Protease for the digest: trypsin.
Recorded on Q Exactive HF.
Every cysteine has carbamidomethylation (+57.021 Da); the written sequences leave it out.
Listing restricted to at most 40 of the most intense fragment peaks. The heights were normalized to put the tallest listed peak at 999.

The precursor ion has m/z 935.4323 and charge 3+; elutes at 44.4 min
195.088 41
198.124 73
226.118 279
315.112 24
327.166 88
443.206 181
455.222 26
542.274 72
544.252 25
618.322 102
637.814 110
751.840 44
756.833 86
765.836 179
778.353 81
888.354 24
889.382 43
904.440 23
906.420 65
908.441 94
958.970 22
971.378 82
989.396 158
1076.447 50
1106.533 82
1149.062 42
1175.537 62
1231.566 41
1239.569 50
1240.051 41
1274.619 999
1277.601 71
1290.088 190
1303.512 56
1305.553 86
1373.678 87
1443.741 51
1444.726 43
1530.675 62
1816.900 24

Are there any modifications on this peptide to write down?
No, nothing to report.

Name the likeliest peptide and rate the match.
PQTQGSCETPGCKVPASLQCPTCLK
Conf.: almost certain, 99%

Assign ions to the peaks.
y11 (1274.62), b2 (226.12), y23^2 (1290.09), int. PGCK (443.21), b14^2 (765.84), b9 (989.40), y11^2 (637.81), y5 (618.32), y16^2 (908.44), b3 (327.17), y12 (1373.68), b14-H2O^2 (756.83), b9-H2O (971.38), y9 (1106.53), y6 (778.35), a2 (198.12), int. PGCKV (542.27), y7 (906.42), y21^2 (1175.54), b14 (1530.68), b12 (1303.51), y22^2 (1239.57), y7-NH3 (889.38), b4 (455.22), int. PGC (315.11), b8 (888.35), y17^2 (958.97)

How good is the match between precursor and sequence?
Theoretical m/z = 935.4327, thus error = -0.4 ppm.

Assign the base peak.
mz=1274.619; ion=y11; description=the last 11 residues (PASLQCPTCLK), charge 1+

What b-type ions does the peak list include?
b2, b3, b4, b8, b9, b12 and b14.